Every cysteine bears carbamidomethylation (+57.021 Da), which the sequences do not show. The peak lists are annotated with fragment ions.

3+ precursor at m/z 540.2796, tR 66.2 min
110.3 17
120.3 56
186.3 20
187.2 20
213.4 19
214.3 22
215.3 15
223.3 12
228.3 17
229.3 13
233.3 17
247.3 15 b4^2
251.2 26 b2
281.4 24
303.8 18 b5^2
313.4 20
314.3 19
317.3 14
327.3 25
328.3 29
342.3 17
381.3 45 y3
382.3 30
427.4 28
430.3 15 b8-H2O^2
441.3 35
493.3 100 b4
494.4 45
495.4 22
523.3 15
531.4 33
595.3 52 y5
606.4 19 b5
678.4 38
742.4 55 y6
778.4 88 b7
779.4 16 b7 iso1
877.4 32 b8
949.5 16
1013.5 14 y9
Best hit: HINQIGDVFTLSM(ox)K (confidence 99%)
Mods: oxidation on M13; Monoisotopic mass: 1617.8185 Da; Error: -0.9 ppm; Share of listed intensity explained: 44%; Bond coverage: 7 of 13; From protein: Uncharacterized protein (SPN3US_0254, G5DEZ7); Neutral mass: 1617.817 Da; Residues whose order the peaks leave open: H1-I2, N3-Q4, G6-D7, T10-L11, S12-K14

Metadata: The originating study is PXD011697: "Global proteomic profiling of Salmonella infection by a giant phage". Sample: Salmonella phage SPN3US. Sample conditions: material: cells; medium: M9CA medium with glucose. Enzyme used for proteolysis: trypsin. Spectra from Orbitrap Fusion Lumos. The fragment scans are low resolution (about ±0.5 m/z).